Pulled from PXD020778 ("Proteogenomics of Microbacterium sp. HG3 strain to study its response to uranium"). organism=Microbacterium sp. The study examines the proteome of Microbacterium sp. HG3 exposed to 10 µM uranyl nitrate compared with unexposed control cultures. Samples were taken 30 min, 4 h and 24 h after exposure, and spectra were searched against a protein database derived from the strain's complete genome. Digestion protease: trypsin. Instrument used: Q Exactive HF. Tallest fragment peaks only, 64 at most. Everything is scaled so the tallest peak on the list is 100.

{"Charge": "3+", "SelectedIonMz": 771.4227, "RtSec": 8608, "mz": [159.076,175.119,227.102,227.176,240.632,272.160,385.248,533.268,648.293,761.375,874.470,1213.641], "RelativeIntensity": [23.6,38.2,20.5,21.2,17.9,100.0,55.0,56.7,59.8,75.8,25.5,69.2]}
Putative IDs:
* SALLIAALMQSPELLLDATADR	fairly high
Elemental formula: C101H174N26O33S
Share of listed intensity explained: 97%
Cleavages seen: 9 of 21
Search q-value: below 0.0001
From protein: Homoserine kinase (thrB, A0AAJ5V917)
Position in protein: 216-237
Measured neutral mass: 2311.246 Da
Annotated peaks:
- y1, 175.119
- y5, 533.268
- y6, 648.293
- y7, 761.375
- y8, 874.470
- y11, 1213.641
- b2, 159.076
- b3, 272.160
- b4, 385.248
- internal PE, 227.102
- internal LL, 227.176